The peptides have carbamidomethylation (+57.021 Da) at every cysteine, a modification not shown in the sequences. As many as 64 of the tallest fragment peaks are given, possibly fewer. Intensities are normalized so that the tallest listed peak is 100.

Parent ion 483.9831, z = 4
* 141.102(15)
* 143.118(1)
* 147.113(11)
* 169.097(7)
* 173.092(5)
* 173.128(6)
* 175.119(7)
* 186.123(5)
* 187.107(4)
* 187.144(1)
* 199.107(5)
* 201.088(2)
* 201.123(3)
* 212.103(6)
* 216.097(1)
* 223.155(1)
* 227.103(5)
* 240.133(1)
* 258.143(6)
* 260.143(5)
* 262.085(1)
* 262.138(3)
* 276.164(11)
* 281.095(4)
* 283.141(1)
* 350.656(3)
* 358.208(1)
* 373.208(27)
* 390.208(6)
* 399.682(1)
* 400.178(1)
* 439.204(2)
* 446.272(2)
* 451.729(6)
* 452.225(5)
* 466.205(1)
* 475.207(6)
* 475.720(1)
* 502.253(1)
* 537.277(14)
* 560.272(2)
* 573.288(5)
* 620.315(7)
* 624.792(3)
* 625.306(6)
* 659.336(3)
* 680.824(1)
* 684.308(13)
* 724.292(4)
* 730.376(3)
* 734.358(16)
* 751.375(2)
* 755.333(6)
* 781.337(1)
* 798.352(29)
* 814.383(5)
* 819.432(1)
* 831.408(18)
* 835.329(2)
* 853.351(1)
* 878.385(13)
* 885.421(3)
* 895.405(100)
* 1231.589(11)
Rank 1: MKIEEVKEEDEAEPEK, 0.90
Elemental formula: C81H133N19O33S; Calculated monoisotopic mass: 1931.9034 Da; Error: -0.0 ppm; Explained intensity: 17%; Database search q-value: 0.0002; Species: Caenorhabditis elegans; Observed mass: 1931.903 Da
Fragment assignments:
| m/z | ion |
|---|---|
| 147.11 | y1 |
| 187.11 | y3 2+ |
| 258.14 | y2-H2O |
| 260.14 | b2 |
| 373.21 | y3 |
| 400.18 | y7-H2O 2+ |
| 502.25 | y4 |
| 573.29 | y5 |
| 680.82 | b11 2+ |
| 730.38 | b6 |
| 1231.59 | b10 |

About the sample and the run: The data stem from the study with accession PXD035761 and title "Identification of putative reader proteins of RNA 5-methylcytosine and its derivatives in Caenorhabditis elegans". The sample was obtained from Caenorhabditis elegans. Sample conditions: material: whole worm lysate, RNA bait pulldown; time: gravid adult; medium: NGM plates with E. coli HB101. Cleavage enzyme: trypsin. Instrument used: Q Exactive. These are deconvoluted peaks, so an ion of higher charge, the precursor included, can appear at its 1+ m/z.